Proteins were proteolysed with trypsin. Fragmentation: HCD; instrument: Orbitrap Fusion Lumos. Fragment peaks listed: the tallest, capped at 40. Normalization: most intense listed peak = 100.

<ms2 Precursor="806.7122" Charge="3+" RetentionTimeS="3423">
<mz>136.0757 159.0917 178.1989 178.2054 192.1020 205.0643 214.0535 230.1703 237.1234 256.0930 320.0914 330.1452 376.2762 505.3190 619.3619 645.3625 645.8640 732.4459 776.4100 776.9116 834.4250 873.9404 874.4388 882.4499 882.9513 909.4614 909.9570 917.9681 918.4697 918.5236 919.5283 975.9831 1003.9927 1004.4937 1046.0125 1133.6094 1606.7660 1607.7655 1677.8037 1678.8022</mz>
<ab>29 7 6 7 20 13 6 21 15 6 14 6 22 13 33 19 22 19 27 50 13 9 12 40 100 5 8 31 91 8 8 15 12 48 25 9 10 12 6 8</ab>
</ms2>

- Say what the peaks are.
  136.0757  imm Y
159.0917  imm W
230.1703  intact tag
237.1234  a2
320.0914  internal M[Oxidation]GD
376.2762  y1
505.3190  y2
619.3619  y3
645.3625  y8 2+
645.8640  y8 2+ isotope
732.4459  y4
776.4100  y10 2+
776.9116  y10 2+ isotope
873.9404  y12-NH3 2+
874.4388  y12-NH3 2+ isotope
882.4499  y12 2+
909.4614  y13-NH3 2+
909.9570  y13-NH3 2+ isotope
917.9681  y13 2+
918.5236  y5
919.5283  y5 isotope
1003.9927  y15 2+
1133.6094  y7

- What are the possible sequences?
  YTM[Oxidation]GDAPDFDRSQWLNEK[TMT6plex] (confident)

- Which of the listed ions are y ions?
  y1, y2, y3, y4, y5, y7, y8, y10, y12, y13 and y15.